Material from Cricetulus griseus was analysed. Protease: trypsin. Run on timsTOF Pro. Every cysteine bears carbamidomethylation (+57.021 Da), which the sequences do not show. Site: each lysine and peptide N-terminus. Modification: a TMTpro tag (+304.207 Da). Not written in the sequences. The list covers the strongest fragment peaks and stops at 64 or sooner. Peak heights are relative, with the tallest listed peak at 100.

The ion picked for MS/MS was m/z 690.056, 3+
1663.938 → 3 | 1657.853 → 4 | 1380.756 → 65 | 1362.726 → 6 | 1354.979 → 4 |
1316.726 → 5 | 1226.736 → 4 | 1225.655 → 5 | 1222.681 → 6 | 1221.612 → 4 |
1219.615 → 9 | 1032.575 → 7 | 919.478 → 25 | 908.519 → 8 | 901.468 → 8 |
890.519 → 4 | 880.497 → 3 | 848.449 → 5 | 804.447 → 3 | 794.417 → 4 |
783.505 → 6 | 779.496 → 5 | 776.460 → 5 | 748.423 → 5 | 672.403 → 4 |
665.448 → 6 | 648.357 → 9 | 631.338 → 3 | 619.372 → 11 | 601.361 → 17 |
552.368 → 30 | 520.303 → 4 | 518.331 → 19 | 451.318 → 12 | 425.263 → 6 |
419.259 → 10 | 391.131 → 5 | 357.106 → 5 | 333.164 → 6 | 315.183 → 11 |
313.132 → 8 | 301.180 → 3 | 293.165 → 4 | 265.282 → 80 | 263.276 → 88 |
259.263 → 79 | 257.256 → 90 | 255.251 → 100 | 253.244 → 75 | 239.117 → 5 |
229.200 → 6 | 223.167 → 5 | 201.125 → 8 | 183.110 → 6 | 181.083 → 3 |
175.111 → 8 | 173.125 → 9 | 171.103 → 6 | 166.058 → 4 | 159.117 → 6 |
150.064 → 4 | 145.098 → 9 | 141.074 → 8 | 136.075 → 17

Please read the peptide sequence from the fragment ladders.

Precursor m/z 690.056 at 3+ works out to 2067.146 Da neutral mass.

The y series is read from the C-terminus and starts from water plus a proton (19.018):
y1 451.318: +432.300 = K(+304.21)
y2 552.368: +101.050 = T
y3 665.448: +113.080 = L/I
y4 779.496: +114.048 = N
Whole peptide (MH+) minus the last y ion: 1288.66 = a stretch of undetermined residues

b series | from N-terminus | start H+ (1.007):
b1 419.259: +418.252 = N with the terminal +304.21
b2 518.331: +99.072 = V
b3 619.372: +101.041 = T
b5 804.447: +185.075 = maybe A + N, or G + Q; order not shown
b6 919.478: +115.031 = D
b7 1032.575: +113.097 = L/I

From b 1032.575, y 779.496 and the neutral mass: 257.09 = maybe C(+57.02) + P, or E + Q; order not shown

Partial sequence: NVT{185.075}DL{257.09}NLTK. I and L are not distinguished.

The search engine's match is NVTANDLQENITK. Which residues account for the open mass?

The gap of 185.075 is AN, calculated 185.080.
The gap of 257.09 is QE, calculated 257.101.
Its calculated mass is 2067.146 Da, and the precursor gives 2067.146.

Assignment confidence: secure, 99%
Ion assignments: [(419.26, "b1"), (451.32, "y1"), (518.33, "b2"), (552.37, "y2"), (601.36, "b3-H2O"), (619.37, "b3"), (665.45, "y3"), (672.40, "b4-H2O"), (776.46, "a5"), (779.50, "y4"), (804.45, "b5"), (890.52, "y5-H2O"), (901.47, "b6-H2O"), (919.48, "b6"), (1032.58, "b7")]